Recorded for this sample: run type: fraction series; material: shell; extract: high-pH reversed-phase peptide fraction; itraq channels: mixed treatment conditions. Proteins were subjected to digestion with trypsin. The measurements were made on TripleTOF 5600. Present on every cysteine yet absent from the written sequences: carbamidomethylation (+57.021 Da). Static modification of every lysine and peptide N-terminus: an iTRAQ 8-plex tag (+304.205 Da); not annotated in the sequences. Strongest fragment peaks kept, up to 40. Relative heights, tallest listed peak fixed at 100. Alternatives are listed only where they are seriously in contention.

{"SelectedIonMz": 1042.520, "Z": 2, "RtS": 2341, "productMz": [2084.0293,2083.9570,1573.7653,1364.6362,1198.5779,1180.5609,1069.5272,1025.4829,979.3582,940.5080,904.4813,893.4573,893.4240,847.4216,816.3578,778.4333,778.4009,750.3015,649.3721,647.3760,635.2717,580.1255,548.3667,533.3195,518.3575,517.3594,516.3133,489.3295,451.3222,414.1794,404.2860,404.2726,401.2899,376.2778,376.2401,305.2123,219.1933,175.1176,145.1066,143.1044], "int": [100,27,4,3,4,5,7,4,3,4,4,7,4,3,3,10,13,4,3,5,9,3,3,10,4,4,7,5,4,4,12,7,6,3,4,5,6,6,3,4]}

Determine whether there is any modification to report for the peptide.
Yes, record deamidation on N9.

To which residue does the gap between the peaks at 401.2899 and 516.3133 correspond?
It works out to 115.0234, which fits aspartate (D) (residue mass 115.0269).

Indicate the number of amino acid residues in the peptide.
The peptide is 15 residues long.

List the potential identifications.
VENQEGVMN(deam)FDDILR (0.99)

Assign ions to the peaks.
  175.1176 y1
  305.2123 tag ion
  401.2899 y3
  404.2860 b1
  516.3133 y4
  533.3195 b2
  647.3760 b3
  778.4009 y6
  893.4240 y7
  904.4813 b5
  1180.5609 y10
  2084.0293 precursor

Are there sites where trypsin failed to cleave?
No site was missed.

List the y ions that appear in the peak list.
y1, y3, y4, y6, y7 and y10.